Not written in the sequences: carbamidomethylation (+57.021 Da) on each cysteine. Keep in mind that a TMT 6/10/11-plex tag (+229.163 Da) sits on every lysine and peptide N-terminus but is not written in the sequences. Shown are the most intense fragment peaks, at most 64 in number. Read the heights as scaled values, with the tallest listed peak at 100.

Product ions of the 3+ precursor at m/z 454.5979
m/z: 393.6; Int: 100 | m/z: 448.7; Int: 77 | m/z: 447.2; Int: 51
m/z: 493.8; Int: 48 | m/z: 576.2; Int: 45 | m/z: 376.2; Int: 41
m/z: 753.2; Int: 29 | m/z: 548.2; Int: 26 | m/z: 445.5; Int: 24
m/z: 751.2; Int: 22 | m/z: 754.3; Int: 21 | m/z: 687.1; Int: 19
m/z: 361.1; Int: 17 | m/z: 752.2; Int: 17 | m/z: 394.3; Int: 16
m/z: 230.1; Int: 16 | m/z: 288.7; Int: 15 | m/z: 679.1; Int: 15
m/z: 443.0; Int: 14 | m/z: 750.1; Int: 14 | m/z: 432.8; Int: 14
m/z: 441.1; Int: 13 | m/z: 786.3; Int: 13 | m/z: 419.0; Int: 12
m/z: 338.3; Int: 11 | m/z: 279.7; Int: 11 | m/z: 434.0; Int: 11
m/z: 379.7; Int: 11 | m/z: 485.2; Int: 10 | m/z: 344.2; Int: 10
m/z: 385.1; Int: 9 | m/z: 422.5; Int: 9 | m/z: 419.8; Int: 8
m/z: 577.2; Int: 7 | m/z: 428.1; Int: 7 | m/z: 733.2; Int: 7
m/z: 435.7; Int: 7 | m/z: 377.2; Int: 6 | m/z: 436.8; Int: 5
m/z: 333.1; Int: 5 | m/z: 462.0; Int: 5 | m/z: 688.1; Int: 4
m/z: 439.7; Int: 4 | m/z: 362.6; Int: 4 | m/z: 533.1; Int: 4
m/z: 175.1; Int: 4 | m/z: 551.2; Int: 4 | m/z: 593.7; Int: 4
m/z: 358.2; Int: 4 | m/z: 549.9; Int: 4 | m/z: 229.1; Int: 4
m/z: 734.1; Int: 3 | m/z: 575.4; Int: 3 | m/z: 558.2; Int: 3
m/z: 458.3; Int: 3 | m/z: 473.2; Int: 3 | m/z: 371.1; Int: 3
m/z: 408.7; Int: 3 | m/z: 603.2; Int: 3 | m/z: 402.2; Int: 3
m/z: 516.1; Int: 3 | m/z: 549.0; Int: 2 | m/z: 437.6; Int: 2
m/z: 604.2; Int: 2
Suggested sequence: TANGNVEAK
Confidence: high, 99%
Mods: only the fixed ones
Calculated monoisotopic mass: 1360.7716 Da
Measured neutral mass: 1360.772 Da
Ion assignments: y1 at 376.2, y2 at 447.2, y3 at 576.2, y3^2+ at 288.7, y4^2+ at 338.3, b2 at 402.2, b5 at 687.1, b5^2+ at 344.2, b6 at 786.3, b6^2+ at 393.6, b8^2+ at 493.8, y1-H2O at 358.2, y3-H2O at 558.2, p-H2O^3+ at 448.7, y1 iso1 at 377.2, y3 iso1 at 577.2, b5 iso1 at 688.1

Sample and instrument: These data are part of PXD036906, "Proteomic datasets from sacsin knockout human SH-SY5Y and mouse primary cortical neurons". The analysed material came from Mus musculus. Cleavage enzyme: trypsin. MS/MS fragmentation: CID. Fragment tolerance: 0.5 m/z.